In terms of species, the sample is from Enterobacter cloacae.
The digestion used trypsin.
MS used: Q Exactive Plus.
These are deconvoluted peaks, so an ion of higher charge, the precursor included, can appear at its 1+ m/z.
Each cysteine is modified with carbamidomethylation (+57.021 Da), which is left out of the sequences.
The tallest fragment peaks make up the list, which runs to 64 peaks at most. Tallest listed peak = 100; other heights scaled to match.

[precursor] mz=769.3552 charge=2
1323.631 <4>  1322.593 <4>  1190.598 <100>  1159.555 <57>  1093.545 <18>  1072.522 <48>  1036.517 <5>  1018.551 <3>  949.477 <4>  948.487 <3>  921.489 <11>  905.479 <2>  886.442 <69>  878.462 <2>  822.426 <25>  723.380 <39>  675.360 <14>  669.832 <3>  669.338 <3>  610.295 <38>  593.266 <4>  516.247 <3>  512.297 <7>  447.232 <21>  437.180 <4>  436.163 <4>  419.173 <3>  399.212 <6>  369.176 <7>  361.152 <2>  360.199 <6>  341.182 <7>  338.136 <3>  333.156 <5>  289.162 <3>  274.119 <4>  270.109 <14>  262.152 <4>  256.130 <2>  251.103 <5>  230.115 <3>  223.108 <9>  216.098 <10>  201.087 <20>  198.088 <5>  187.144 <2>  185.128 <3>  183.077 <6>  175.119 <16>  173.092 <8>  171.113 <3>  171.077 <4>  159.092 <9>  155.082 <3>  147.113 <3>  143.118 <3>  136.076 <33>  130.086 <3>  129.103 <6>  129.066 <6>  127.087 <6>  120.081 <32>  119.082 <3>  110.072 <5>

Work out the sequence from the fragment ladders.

The precursor ion (m/z 769.3552, charge 2+) has a neutral mass of 1536.696 Da.

Take water plus a proton (19.018) as the start and read the y series from the C-terminus:
y1 175.119: +156.101 = R
y2 289.162: +114.043 = N
y3 360.199: +71.037 = A
y4 447.232: +87.033 = S
y5 610.295: +163.063 = Y
y6 723.380: +113.085 = L/I
y7 886.442: +163.062 = Y
y8 1072.522: +186.080 = W
y9 1159.555: +87.033 = S
Subtracting the last y ion from MH+: 378.15 = a gap (residues unknown)

b ions in order from the N-terminus, measured from a proton (1.007):
b(n) 129.066: +128.059 = a gap that fits Q, or A + G (order open)
b(n) 216.098: +87.032 = S

Given the precursor mass, the b ion at 216.098 and the y ion at 1159.555 break bonds that are 163.06 apart: Y

These singly charged ions give only part of the sequence: (128.059 Da)SYSWYLYSANR. Leu and Ile weigh the same, so both are written L.

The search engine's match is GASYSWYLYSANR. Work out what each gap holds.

128.059 Da is GA, whose residues add up to 128.059.
The peptide's calculated mass is 1536.700 Da.

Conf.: very high
Annotation:
129.066,b2
136.076,imm. Y
159.092,imm. W
175.119,y1
198.088,b3-H2O
216.098,b3
223.108,internal-SY-CO
251.103,internal-SY
274.119,internal-SW
289.162,y2
338.136,internal-SYS
360.199,y3
361.152,b4-H2O
419.173,internal-YSW-H2O
437.180,internal-YSW
447.232,y4
593.266,y5-NH3
610.295,y5
723.380,y6
886.442,y7
1072.522,y8
1159.555,y9